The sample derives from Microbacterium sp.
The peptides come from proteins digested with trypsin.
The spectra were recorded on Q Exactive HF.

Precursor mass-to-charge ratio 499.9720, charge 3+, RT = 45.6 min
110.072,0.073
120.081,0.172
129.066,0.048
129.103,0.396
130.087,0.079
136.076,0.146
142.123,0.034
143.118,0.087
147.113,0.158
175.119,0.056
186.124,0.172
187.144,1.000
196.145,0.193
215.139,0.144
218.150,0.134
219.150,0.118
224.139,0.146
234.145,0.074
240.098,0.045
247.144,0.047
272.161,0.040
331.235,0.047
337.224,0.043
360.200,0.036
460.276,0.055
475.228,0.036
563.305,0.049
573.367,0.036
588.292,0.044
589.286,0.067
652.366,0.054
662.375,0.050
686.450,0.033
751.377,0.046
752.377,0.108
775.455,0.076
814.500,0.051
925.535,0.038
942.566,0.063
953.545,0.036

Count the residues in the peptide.
Number of residues: 14.

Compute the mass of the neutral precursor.
From (m/z − 1.00728) × 3 we get 1496.894 Da.

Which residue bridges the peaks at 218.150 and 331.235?
The residue mass of leucine or isoleucine (L/I) is 113.084, which matches the gap of 113.085.

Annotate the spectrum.
147.11 = y1, 218.15 = y2, 331.24 = y3, 460.28 = y4, 573.37 = y5, 686.45 = y6, 814.50 = y7, 942.57 = y8, 215.14 = b2, 272.16 = b3, 925.54 = b9, 129.10 = y1-H2O, 130.09 = y1-NH3, 187.14 = a2, 186.12 = GK internal

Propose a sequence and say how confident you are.
#1 TLGVGKQQLIEIAK 0.99

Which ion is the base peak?
The ion at m/z 187.144 is a2, corresponding to the first 2 residues (TL), charge 1+, minus CO.

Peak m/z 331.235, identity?
m/z 331.235 is assigned as y3, that is, the last 3 residues (IAK), charge 1+.

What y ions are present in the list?
y1, y2, y3, y4, y5, y6, y7 and y8.